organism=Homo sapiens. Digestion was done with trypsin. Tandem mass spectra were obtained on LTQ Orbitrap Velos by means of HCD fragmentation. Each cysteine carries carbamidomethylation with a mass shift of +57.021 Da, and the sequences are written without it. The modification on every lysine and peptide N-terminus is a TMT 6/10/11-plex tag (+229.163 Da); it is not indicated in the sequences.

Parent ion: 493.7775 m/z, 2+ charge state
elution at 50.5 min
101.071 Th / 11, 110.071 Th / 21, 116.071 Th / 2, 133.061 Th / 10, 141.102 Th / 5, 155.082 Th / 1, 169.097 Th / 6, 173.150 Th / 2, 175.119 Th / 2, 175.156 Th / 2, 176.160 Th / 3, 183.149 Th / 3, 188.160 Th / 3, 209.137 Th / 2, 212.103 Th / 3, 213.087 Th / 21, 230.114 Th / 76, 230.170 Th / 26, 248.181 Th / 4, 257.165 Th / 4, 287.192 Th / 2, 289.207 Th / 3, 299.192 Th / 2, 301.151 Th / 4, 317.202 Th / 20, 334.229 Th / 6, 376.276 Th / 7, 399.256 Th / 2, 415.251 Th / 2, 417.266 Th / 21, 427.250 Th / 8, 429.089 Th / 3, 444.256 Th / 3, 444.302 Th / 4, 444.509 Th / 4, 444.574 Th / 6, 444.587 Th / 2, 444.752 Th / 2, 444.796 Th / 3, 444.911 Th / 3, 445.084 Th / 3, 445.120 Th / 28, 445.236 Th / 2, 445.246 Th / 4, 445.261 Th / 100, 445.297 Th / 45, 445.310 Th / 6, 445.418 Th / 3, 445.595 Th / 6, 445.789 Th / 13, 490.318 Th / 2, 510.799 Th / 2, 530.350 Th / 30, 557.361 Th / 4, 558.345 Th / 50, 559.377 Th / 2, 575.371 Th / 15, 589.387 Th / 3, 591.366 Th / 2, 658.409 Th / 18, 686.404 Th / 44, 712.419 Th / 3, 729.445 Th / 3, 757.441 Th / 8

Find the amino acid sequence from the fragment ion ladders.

The neutral mass calculated from the precursor m/z 493.7775 and charge 2+ is 985.540 Da.

y series from the C-terminal end, starting value H2O + H+ (19.018):
y1 133.061: +114.043 = N
y2 230.114: +97.053 = P
y3 301.151: +71.037 = A
Last y -> MH+ (whole peptide): 685.40 = an unresolved gap

The b series is read from the N-terminus and starts from a proton (1.007):
b1 317.202: +316.195 = S with the terminal +229.16
b2 445.261: +128.059 = Q
b3 558.345: +113.084 = L/I
b4 686.404: +128.059 = Q
b5 757.441: +71.037 = A
Mass difference, last b ion to MH+ minus H2O: 211.10 = a gap that fits N + P (order open)

The peptide comes out as SQIQAPN, calculated mass 985.540 Da. Caveat: nothing in these steps tells L from I.

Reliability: 98%
Interpreted peaks: 101.07 -> imm Q | 133.06 -> y1 | 141.10 -> int(AP-28) | 169.10 -> int(AP) | 212.10 -> y2-18 | 213.09 -> y2-17 | 230.11 -> y2 | 230.17 -> tag ion | 289.21 -> a1 | 301.15 -> y3 | 317.20 -> b1 | 417.27 -> a2 | 427.25 -> b2-18 | 445.26 -> b2 | 530.35 -> a3 | 558.35 -> b3 | 658.41 -> a4 | 686.40 -> b4 | 729.45 -> a5 | 757.44 -> b5